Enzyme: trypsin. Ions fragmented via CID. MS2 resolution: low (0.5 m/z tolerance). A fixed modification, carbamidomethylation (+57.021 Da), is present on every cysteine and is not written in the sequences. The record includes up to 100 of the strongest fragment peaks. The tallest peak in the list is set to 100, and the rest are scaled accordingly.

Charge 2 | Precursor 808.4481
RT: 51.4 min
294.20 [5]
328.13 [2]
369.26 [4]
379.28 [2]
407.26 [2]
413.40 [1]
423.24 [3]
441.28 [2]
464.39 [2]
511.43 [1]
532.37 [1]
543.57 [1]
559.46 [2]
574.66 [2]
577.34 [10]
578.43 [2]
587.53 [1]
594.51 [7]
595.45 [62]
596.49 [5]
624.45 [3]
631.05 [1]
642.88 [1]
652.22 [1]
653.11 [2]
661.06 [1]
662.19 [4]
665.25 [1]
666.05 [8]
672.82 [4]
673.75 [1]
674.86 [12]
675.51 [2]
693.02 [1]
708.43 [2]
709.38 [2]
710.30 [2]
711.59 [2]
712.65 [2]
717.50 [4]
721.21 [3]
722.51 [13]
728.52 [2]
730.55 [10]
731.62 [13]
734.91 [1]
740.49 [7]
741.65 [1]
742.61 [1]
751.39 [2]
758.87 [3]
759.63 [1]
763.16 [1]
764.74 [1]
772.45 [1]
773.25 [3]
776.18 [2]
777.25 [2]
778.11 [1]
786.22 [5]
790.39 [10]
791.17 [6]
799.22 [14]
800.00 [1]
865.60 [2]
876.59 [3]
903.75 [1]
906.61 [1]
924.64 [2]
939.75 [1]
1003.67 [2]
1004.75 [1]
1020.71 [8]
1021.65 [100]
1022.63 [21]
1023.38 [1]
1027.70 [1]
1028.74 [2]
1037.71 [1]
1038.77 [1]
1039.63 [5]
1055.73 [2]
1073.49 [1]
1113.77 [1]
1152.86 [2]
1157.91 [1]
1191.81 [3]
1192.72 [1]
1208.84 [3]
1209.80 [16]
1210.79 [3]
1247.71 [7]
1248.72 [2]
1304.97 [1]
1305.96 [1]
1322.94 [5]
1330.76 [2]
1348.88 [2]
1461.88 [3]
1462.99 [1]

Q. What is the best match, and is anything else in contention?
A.
* VGHIGLYR(+10)DPETLK(+8) | secure, 99%

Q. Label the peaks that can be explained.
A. 294.20 = b3+; 369.26 = y3+; 407.26 = b4+; 559.46 = b6-H2O+; 577.34 = b6+; 595.45 = y5+; 596.49 = y5+ isotope; 662.19 = y11++; 674.86 = b12++; 722.51 = b7-H2O+; 730.55 = y12++; 731.62 = b13++; 740.49 = b7+; 741.65 = b7+ isotope; 799.22 = parent-H2O++; 876.59 = y7+; 1021.65 = b9+; 1039.63 = y8+; 1152.86 = y9+; 1191.81 = y10-H2O+; 1209.80 = y10+; 1210.79 = y10+ isotope; 1247.71 = b11+; 1248.72 = b11+ isotope; 1322.94 = y11+; 1348.88 = b12+; 1461.88 = b13+; 1462.99 = b13+ isotope

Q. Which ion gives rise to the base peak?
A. The annotation at m/z 1021.65 is b9+, which stands for the first 9 residues (VGHIGLYRD), charge 1+.

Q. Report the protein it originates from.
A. Uracil phosphoribosyltransferase (upp, A6QIV6), residues 97 to 110.